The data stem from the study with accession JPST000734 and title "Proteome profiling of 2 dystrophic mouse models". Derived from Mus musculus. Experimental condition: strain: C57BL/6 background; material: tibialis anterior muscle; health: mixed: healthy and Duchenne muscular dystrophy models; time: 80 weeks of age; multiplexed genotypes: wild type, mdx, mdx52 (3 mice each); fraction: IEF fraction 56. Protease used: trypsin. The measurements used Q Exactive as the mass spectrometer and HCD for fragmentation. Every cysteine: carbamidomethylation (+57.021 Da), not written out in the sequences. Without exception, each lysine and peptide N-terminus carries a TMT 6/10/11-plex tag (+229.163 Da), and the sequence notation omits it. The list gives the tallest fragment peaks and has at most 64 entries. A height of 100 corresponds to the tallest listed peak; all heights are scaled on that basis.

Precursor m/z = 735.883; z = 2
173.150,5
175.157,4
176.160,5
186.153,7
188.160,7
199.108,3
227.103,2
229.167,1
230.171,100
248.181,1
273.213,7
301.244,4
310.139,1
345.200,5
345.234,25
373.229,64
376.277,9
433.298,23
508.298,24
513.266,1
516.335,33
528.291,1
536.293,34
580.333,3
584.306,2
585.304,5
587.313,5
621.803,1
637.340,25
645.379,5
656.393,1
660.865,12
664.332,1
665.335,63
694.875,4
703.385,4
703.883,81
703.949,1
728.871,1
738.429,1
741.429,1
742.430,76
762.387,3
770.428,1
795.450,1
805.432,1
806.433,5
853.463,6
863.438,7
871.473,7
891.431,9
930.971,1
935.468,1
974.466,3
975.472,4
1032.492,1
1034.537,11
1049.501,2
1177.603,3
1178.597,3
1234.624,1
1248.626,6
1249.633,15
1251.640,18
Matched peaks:
376.277 → y1
433.298 → y2
580.333 → y3
806.433 → y5
935.468 → y6
373.229 → b1
536.293 → b2
665.335 → b3
762.387 → b4
891.431 → b5
516.335 → y3-CH4SO
645.379 → y4-CH4SO
742.430 → y5-CH4SO
871.473 → y6-CH4SO
1034.537 → y7-CH4SO
974.466 → b6-CH4SO
345.234 → a1
508.298 → a2
637.340 → a3
863.438 → a5
703.883 → prec-CH4SO++
230.171 → whole tag
975.472 → b6-CH4SO M+1
Candidates: {"E[Methyl]YEPEM[Oxidation]GK": 0.90}
Theoretical neutral mass: 1469.7478 Da; Matched intensity: 80%; Bonds covered: 7 of 7; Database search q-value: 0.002